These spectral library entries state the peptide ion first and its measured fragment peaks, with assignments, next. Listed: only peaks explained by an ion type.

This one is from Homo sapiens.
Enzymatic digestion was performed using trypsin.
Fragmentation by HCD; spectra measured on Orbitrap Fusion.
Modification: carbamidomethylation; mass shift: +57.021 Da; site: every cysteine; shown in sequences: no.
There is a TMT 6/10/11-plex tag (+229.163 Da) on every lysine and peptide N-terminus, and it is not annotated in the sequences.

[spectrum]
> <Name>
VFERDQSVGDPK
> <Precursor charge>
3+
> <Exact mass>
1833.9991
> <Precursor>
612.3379
120.081: 3 [immonium F]; 230.170: 43 [cleaved tag]; 237.168: 6 [y2^2]; 301.244: 6 [a1]; 329.238: 9 [b1];
376.275: 10 [y1]; 438.742: 11 [b5^2]; 473.328: 100 [y2]; 476.307: 7 [b2]; 546.287: 5 [b7^2];
605.349: 11 [b3]; 645.376: 12 [y4]; 681.845: 60 [b10^2]; 753.890: 4 [y11^2]; 831.475: 4 [y6];
859.450: 10 [b5-17]; 876.476: 4 [b5]; 987.508: 4 [b6-17]; 1362.682: 11 [b10]
ID confidence: almost certain